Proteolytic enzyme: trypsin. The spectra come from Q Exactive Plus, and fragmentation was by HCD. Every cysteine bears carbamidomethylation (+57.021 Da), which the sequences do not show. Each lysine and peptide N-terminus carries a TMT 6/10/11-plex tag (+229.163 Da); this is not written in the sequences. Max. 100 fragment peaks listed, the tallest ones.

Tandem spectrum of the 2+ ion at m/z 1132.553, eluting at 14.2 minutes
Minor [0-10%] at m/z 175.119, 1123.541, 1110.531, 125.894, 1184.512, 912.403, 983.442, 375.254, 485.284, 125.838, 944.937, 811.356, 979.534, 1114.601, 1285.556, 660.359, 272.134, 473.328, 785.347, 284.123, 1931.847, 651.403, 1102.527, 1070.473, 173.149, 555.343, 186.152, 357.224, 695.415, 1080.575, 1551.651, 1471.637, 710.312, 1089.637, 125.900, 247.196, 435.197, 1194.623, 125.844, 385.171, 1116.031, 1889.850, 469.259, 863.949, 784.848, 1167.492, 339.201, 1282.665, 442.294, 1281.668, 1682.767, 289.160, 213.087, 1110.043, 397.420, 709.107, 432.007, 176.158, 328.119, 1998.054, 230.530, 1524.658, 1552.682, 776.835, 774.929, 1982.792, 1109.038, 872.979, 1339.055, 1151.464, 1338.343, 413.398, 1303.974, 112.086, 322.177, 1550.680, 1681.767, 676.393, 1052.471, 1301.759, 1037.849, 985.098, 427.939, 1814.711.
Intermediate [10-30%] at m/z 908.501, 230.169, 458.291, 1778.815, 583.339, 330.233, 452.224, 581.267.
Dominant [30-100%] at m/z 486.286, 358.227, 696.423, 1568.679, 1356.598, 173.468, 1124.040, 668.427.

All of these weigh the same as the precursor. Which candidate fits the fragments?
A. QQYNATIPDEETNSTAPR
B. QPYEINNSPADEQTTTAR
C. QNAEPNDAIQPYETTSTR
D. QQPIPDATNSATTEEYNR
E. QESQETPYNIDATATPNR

Choose D, QQPIPDATNSATTEEYNR. Matched b and y ions: 4 for A, 2 for B, 2 for C, 26 for D and 3 for E.

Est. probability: 0.99
Fragment ions:
112.086 → immonium R-NH3
175.119 → y1
213.087 → internal-PD
230.169 → whole tag
272.134 → y2-NH3
284.123 → internal-PDA
289.160 → y2
330.233 → a1
339.201 → internal-QPI
358.227 → b1
385.171 → internal-PDAT
435.197 → y3-NH3
452.224 → y3
458.291 → a2
469.259 → b2-NH3
486.286 → b2
555.343 → a3
581.267 → y4
583.339 → b3
668.427 → a4
696.423 → b4
710.312 → y5
784.848 → y14++
785.347 → y14++ M+1
811.356 → y6
908.501 → b6
912.403 → y7
944.937 → y17-H2O++
979.534 → b7
983.442 → y8
1052.471 → y9-H2O
1070.473 → y9
1080.575 → b8
1123.541 → parent-H2O++
1124.040 → parent-NH3++
1167.492 → y10-NH3
1184.512 → y10
1194.623 → b9
1281.668 → b10
1282.665 → b10 M+1
1285.556 → y11
1356.598 → y12
1471.637 → y13
1550.680 → y14-H2O
1551.651 → y14-NH3
1568.679 → y14
1681.767 → y15
1682.767 → y15 M+1
1778.815 → y16
1889.850 → y17-NH3